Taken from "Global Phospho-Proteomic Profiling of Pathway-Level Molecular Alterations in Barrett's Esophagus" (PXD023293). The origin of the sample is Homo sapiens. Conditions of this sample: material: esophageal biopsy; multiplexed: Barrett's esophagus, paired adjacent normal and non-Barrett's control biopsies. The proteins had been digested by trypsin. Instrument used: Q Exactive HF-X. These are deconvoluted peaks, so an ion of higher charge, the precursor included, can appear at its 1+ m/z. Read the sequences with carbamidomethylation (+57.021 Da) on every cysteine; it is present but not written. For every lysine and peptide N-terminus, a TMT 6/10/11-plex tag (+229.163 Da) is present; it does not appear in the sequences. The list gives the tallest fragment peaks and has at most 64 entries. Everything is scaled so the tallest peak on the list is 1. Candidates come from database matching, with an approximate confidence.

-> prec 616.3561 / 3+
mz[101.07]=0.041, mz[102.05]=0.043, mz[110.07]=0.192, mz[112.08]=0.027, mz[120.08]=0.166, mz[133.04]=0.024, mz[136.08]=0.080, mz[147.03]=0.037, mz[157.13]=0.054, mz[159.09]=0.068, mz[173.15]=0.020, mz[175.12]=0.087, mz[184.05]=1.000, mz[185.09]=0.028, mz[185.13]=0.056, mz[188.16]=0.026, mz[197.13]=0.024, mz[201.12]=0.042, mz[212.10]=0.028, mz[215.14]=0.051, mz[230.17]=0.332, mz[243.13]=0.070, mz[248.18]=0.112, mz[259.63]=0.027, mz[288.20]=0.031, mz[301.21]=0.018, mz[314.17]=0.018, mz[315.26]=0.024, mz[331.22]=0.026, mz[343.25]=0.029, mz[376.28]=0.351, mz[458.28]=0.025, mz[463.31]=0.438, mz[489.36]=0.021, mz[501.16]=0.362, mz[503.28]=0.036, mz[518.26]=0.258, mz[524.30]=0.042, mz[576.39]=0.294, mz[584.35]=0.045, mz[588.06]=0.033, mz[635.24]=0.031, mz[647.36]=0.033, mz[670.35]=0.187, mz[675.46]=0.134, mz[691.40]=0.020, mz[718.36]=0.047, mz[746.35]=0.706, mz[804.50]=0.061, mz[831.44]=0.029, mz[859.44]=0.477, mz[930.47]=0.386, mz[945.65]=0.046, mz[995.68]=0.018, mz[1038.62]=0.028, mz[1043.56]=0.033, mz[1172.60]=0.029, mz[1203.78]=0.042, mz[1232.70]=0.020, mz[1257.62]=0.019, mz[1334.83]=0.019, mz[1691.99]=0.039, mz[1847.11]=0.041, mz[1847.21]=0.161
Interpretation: AGCPMLALEVLSK
Assignment confidence: 0.99
Other candidates: -
Modifications: only the fixed ones
Elemental formula: C76[13C]8H145N17[15N]2O22S2
Precursor error: +0.1 ppm
Matched intensity: 54%
Backbone bonds with an ion: 10 of 12
Organism: Homo sapiens
Neutral mass: 1846.046 Da
Order not fixed by the main ion series: G2-C3, P4-M5
Fragment matches: 376.28 -> y1 +K; 463.31 -> y2 +S; 576.39 -> y3 +L; 675.46 -> y4 +V; 804.50 -> y5 +E; 301.21 -> b1 +A; 518.26 -> b3 +GC; 746.35 -> b5 +PM; 859.44 -> b6 +L; 930.47 -> b7 +A; 1043.56 -> b8 +L; 1172.60 -> b9 +E; 718.36 -> a5; 831.44 -> a6; 157.13 -> int LA-28; 185.13 -> int LA; 201.12 -> int LS; 215.14 -> int LE-28; 243.13 -> int LE; 314.17 -> int ALE; 102.05 -> immonium E; 133.04 -> immonium C(cam); 230.17 -> cleaved tag